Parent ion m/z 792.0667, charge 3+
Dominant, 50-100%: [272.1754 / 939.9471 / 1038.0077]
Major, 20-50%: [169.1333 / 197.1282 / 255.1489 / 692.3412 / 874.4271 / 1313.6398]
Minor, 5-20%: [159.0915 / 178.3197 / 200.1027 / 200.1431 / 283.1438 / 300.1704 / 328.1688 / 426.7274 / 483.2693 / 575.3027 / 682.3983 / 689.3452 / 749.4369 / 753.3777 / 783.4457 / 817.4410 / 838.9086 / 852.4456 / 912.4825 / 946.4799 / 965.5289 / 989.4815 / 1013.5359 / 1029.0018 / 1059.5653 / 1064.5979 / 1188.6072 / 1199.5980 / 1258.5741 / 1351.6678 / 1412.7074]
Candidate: WLPVMATSHYELEKNPTTEK, 99%
Modifications: none | Elemental formula: C107H164N26O33S | Calculated mass: 2373.1675 Da | Mass error: +4.5 ppm | Backbone bonds with an ion: 12 of 19 | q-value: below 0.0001 | Measured neutral mass: 2373.178 Da
Fragment matches:
| m/z | ion |
|---|---|
| 1038.0077 | y18++ |
| 939.9471 | y16++ |
| 272.1754 | a2 |
| 692.3412 | y18+++ |
| 169.1333 | internal PV-CO |
| 197.1282 | internal PV |
| 874.4271 | y15++ |
| 575.3027 | y5 |
| 300.1704 | b2 |
| 989.4815 | y17++ |
| 838.9086 | y14++ |
| 1188.6072 | y10 |
| 689.3452 | y6 |
| 1029.0018 | y18-H2O++ |
| 1351.6678 | y11 |
| 159.0915 | imm W |
| 328.1688 | internal PVM |
| 1059.5653 | y9 |
| 946.4799 | y8 |
| 817.4410 | y7 |

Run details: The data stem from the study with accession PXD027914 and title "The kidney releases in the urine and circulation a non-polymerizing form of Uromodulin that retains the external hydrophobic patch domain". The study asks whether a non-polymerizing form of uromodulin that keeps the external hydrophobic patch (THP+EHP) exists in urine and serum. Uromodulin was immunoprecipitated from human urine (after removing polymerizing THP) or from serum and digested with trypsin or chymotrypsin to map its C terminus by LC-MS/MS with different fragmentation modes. Experimental condition: organism: Homo sapiens; method: Orbitrap Fusion Lumos, trypsin digest, EThcD. The digesting enzyme was trypsin. Ion dissociation was performed by HCD.